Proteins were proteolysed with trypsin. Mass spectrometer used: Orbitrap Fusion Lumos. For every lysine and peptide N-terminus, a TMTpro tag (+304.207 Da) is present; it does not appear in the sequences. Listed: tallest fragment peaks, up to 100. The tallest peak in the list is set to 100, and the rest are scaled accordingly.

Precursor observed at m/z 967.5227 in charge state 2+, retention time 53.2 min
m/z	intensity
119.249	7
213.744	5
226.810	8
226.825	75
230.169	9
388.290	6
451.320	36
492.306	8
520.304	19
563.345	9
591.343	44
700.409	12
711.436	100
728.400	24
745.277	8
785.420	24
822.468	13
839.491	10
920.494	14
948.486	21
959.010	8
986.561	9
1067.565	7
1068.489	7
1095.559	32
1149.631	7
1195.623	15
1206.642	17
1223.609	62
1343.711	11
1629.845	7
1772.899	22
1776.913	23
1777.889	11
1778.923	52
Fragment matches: 451.320 -> y1; 711.436 -> y3; 839.491 -> y4; 986.561 -> y5; 1149.631 -> y6; 1206.642 -> y7; 1343.711 -> y8; 520.304 -> b3; 591.343 -> b4; 728.400 -> b5; 785.420 -> b6; 948.486 -> b7; 1095.559 -> b8; 1223.609 -> b9; 822.468 -> y4-NH3; 492.306 -> a3; 563.345 -> a4; 700.409 -> a5; 920.494 -> a7; 1067.565 -> a8; 1195.623 -> a9; 959.010 -> prec-NH3(2+)
Top hit: GSAAHGYFQPYK
Estimated confidence: firm, 99%
Mass error: -1.8 ppm | Bond coverage: 8 of 11 | Neutral mass: 1933.031 Da | Order not shown by the fragments: G1-A3, P10-Y11